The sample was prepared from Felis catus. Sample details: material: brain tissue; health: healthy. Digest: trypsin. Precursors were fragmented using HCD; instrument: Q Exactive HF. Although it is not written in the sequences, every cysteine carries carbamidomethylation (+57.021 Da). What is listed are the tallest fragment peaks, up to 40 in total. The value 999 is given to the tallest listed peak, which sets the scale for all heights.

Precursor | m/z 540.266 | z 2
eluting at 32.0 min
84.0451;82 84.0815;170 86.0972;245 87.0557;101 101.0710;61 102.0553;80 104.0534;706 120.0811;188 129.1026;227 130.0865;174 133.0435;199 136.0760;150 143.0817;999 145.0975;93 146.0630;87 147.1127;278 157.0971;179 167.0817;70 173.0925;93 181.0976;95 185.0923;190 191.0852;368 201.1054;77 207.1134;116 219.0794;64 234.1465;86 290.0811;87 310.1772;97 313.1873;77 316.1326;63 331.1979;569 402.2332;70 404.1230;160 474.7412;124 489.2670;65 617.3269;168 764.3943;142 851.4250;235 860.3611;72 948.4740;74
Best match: MPSFGASAPSK
Probability: 0.99
Close rivals: n/a
Mods: none
Explained intensity: 55%
Cleavages seen: 9 of 10
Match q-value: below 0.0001
Precursor neutral mass: 1078.517 Da
Peak assignments: 84.0815 (Imm-K-NH3), 104.0534 (Imm-M), 120.0811 (Imm-F), 129.1026 (y1-H2O), 130.0865 (y1-NH3), 147.1127 (y1), 157.0971 (PS-CO internal), 167.0817 (PS-H2O internal), 185.0923 (PS internal), 201.1054 (a2), 234.1465 (y2), 313.1873 (y3-H2O), 316.1326 (b3), 331.1979 (y3), 402.2332 (y4), 474.7412 (y10^2), 489.2670 (y5), 617.3269 (y7), 764.3943 (y8), 851.4250 (y9), 948.4740 (y10)